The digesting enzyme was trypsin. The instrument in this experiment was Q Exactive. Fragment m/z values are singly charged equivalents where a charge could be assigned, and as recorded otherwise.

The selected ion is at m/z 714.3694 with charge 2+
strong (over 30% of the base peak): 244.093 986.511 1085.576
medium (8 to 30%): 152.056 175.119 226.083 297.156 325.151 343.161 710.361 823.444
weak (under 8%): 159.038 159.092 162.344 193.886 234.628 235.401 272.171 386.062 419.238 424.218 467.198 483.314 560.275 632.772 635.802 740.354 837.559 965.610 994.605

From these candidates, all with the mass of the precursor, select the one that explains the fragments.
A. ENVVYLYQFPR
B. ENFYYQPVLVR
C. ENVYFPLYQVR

Result: A, ENVVYLYQFPR. Matched b and y fragment ions: 9 for A, 2 for B and 4 for C.

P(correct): 0.99
Matched peaks: 986.51: y7, 244.09: b2, 1085.58: y8, 823.44: y6, 343.16: b3, 226.08: b2-H2O, 710.36: y5, 325.15: b3-H2O, 175.12: y1, 272.17: y2, 424.22: b4-H2O, 419.24: y3